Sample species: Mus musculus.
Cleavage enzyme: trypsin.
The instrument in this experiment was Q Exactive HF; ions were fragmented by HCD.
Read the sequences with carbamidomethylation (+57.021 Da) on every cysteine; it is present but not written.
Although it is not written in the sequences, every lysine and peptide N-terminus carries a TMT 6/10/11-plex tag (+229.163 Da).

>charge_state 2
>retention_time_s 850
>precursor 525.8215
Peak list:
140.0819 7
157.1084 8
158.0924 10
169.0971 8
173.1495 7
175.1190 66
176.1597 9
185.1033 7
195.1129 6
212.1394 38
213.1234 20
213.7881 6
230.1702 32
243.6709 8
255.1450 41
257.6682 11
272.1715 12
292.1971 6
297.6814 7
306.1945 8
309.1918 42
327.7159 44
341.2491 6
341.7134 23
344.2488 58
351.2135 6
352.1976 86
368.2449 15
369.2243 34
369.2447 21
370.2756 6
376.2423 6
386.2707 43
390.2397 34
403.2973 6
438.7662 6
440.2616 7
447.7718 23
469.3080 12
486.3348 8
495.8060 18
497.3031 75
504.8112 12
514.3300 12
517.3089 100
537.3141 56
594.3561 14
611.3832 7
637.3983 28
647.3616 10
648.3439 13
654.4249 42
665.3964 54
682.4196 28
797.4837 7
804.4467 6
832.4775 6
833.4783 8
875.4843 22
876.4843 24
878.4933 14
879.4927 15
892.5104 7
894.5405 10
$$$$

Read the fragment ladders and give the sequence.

The neutral mass is 1049.628 Da for the 2+ precursor at m/z 525.8215.

y ions: C-terminus first, starting mass water plus a proton (19.018):
y1 175.1190: +156.1012 = R
y2 272.1715: +97.0525 = P
y3 369.2243: +97.0528 = P
y4 440.2616: +71.0373 = A
y5 537.3141: +97.0525 = P
Difference between MH+ and the last y ion: 513.32 = a gap that may be Q + R, after taking off the terminal +229.16 (this step gives no order)

We read the b series from the N-terminus, starting from a proton (1.007):
b1 386.2707: +385.2634 = R with the terminal +229.16
b2 514.3300: +128.0593 = Q
b3 611.3832: +97.0532 = P
b4 682.4196: +71.0364 = A
What is left from the last b ion to MH+ less water: 350.21 = residues left unassigned

The matched sequence, RQPAPPR, has a theoretical mass of 1049.630 Da.

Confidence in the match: 0.99
Annotated peaks: 157.1084 is y1-18, 158.0924 is y1-17, 169.0971 is int PA, 175.1190 is y1, 195.1129 is int PP, 230.1702 is whole tag, 255.1450 is y2-17, 272.1715 is y2, 341.7134 is b4(2+), 351.2135 is y3-18, 352.1976 is y3-17, 369.2243 is y3, 386.2707 is b1, 390.2397 is b5(2+), 438.7662 is b6(2+), 440.2616 is y4, 486.3348 is a2, 497.3031 is b2-17, 514.3300 is b2, 517.3089 is p-17(2+), 537.3141 is y5, 594.3561 is b3-17, 611.3832 is b3, 648.3439 is y6-17, 654.4249 is a4, 665.3964 is b4-17, 682.4196 is b4